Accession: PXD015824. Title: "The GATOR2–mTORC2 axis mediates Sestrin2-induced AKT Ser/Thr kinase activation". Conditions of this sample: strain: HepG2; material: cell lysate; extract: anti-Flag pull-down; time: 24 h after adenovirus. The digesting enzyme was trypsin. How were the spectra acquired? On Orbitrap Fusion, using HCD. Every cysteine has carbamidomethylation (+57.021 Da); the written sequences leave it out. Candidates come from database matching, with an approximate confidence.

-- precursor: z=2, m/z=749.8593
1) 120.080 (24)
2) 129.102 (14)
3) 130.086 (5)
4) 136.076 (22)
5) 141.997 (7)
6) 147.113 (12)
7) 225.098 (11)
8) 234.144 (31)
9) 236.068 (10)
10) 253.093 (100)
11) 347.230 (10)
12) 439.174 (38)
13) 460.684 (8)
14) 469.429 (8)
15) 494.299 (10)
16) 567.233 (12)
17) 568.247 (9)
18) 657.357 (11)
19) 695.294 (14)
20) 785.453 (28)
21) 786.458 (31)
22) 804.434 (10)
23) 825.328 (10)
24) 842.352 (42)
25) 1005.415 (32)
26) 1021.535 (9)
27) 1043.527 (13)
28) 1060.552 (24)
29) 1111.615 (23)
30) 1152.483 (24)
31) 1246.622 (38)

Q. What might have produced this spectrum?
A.
1) DHWQQFYFLSK (almost certain, 99%)

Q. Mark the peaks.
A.
147.113,y1
234.144,y2
347.230,y3
494.299,y4
657.357,y5
804.434,y6
1060.552,y8
1246.622,y9
253.093,b2
439.174,b3
567.233,b4
695.294,b5
842.352,b6
1005.415,b7
1152.483,b8
129.102,y1-H2O
130.086,y1-NH3
1043.527,y8-NH3
825.328,b6-NH3
225.098,a2
120.080,imm(F)
136.076,imm(Y)

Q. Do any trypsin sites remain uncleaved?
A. None.

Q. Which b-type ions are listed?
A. b2, b3, b4, b5, b6, b7 and b8.